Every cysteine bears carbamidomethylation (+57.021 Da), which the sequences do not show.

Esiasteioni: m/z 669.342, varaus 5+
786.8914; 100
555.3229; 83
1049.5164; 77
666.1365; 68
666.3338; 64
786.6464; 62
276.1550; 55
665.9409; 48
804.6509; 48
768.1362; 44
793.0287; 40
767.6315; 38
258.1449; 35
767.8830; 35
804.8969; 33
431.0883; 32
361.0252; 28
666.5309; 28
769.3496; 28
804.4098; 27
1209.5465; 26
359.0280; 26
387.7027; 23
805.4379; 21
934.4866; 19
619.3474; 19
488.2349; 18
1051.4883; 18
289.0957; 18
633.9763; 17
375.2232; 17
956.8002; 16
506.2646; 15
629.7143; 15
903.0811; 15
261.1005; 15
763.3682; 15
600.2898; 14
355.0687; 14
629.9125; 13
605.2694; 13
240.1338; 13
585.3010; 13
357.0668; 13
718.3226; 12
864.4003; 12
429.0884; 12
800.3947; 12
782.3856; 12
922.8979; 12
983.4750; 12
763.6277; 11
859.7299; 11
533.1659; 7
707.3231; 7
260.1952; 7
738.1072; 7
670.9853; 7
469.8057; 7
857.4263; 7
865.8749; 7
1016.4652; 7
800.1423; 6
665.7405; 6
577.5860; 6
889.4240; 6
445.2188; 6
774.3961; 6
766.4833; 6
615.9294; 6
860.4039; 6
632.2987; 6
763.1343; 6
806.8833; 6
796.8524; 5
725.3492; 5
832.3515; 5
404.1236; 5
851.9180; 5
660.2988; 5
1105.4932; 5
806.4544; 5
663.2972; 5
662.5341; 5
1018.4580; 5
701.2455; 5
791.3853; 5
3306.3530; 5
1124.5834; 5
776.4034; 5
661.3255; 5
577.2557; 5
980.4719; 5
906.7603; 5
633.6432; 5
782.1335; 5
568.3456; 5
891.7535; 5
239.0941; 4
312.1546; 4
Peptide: KAPVKLESIASVFKDHAEEGTSEDGTKPDEK (fairly confident, 90%)
Modifications: none | Formula: C144H232N38O53 | Bonds covered: 14 of 30 | From protein: G patch domain-containing protein 8 (GPATCH8, Q9UKJ3) | Residues: 307-337 | Organism: Homo sapiens | Order not fixed by the main ion series: K1-E7, S8-I9, S11-V12, F13-K14, A17-E19, G20-T21, G25-K27, P28-D29, E30-K31
Peak labels: parent-17^5 M+1 666.14, parent-17^5 M+2 666.33, y2 276.16, parent-17^5 665.94, y22^3 793.03, y2-18 258.14, parent-17^5 M+3 666.53, y21^3 769.35, y7^2 387.70, y4 488.23, y17^2 922.90, y24^3 859.73, y19^3 707.32, parent-18^5 665.74, y16^3 M+1 577.59, y8 889.42, y8^2 445.22, y7 774.40, b7 766.48, y12^2 632.30, y15^2 796.85, y10 1105.49, y9 1018.46, y16^3 577.26

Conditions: Taxonomy: Homo sapiens. Recorded for this sample: strain: HEK293T; material: cells. The digest was prepared with trypsin. Fragmentation technique: HCD.